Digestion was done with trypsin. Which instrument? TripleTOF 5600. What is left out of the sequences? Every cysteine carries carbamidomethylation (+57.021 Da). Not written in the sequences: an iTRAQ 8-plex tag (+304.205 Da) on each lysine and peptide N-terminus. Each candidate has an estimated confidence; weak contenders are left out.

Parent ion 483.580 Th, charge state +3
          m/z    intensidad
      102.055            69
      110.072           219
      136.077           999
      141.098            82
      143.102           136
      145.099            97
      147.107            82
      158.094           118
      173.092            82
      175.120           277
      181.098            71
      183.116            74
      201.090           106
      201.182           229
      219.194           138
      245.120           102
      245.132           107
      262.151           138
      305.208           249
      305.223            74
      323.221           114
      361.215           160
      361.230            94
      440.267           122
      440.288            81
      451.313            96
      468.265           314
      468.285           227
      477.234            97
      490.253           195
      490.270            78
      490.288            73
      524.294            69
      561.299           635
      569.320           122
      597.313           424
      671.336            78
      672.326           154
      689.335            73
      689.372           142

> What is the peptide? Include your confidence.
- YEYQAEVSR (very strong, 99%)

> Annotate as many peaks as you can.
175.12 -> y1 +R, 262.15 -> y2 +S, 361.22 -> y3 +V, 490.27 -> y4 +E, 561.30 -> y5 +A, 468.29 -> b1 +Y, 597.31 -> b2 +E, 158.09 -> y1-NH3, 245.12 -> y2-NH3, 671.34 -> y6-H2O, 672.33 -> y6-NH3, 440.29 -> a1, 569.32 -> a2, 102.06 -> immonium E, 136.08 -> immonium Y

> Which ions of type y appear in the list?
y1, y2, y3, y4 and y5.

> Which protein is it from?
Uncharacterized protein (Ahy_B07g088881, A0A444YFP3), residues 88 to 96 (not unique: other genes encoding it, 3).

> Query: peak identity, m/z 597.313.
m/z 597.313 represents b2, namely the first 2 residues (YE), charge 1+.